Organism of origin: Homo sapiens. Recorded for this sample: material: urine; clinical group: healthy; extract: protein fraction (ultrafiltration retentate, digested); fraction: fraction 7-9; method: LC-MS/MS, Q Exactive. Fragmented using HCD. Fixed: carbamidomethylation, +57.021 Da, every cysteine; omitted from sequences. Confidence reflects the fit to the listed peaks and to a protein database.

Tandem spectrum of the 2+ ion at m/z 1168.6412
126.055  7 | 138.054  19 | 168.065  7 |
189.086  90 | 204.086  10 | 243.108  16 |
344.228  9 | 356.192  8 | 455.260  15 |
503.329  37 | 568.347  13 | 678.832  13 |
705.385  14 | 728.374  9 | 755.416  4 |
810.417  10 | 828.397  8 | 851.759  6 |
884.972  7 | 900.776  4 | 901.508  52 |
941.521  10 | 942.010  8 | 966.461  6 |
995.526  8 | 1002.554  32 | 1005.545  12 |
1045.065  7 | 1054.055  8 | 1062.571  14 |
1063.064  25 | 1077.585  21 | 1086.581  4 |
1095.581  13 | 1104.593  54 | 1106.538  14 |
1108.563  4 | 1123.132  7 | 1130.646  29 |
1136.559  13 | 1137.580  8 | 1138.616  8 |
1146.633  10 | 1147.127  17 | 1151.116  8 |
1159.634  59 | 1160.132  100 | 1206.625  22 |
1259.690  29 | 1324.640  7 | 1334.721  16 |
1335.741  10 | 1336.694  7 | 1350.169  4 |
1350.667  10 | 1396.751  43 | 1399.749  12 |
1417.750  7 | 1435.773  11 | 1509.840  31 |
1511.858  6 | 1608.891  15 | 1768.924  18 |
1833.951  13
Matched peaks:
| m/z | ion |
|---|---|
| 503.329 | y4 |
| 705.385 | y6 |
| 901.508 | y8 |
| 1002.554 | y9 |
| 1130.646 | y10 |
| 1259.690 | y11 |
| 1396.751 | y12 |
| 1509.840 | y13 |
| 755.416 | y13^2 |
| 1608.891 | y14 |
| 1768.924 | y15 |
| 884.972 | y15^2 |
| 941.521 | y16^2 |
| 1005.545 | y17^2 |
| 1062.571 | y18^2 |
| 455.260 | b4 |
| 568.347 | b5 |
| 728.374 | b6 |
| 1077.585 | b9 |
| 1206.625 | b10 |
| 1334.721 | b11 |
| 1435.773 | b12 |
| 1833.951 | b16 |
| 995.526 | b17^2 |
| 1045.065 | b18^2 |
| 1095.581 | b19^2 |
| 1054.055 | y18-NH3^2 |
| 810.417 | b7-NH3 |
| 1417.750 | b12-H2O |
| 1086.581 | b19-H2O^2 |
| 1159.634 | prec-H2O^2 |
| 1160.132 | prec-NH3^2 |
| 243.108 | NQ internal |
| 356.192 | LNQ internal |
| 1063.064 | y18^2 M+1 |
Peptide call: VLNQLCVLHEKTPVSDRVTK [99%]
Cleavages seen: 16 of 19; From protein: Albumin (ALB, P02768); Protein positions: 480-499; Residues whose order the peaks leave open: V1-L2, P13-V14, S15-D16